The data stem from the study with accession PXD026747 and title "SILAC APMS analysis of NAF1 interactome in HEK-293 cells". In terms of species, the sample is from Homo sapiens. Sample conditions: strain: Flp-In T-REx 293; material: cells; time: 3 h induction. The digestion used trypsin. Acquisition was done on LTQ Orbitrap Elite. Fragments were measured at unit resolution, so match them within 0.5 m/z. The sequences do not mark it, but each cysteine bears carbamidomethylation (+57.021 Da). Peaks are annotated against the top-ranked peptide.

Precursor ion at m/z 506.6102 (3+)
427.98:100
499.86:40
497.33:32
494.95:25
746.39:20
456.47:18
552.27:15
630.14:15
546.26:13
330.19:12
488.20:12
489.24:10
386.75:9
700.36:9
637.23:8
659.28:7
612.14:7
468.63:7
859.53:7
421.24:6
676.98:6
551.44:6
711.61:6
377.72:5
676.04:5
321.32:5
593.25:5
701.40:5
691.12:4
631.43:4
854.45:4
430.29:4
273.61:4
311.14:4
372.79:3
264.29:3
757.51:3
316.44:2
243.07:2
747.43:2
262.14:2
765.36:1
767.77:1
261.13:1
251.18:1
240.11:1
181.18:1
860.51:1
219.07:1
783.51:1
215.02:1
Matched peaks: 330.19 -> b6++ or y5++, 386.75 -> b7++, 546.26 -> y4 or b5, 691.12 -> y12++, 746.39 -> y6, 747.43 -> y6 M+1
Proposed peptide: HTLGHLLSLDSYR[Label:13C(6)] (prob. 0.98)
PTMs: a heavy SILAC label on R13
Theoretical neutral mass: 1516.8094 Da
Error: -0.4 ppm
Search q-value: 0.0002
Protein's organism: Homo sapiens
Measured neutral mass: 1516.809 Da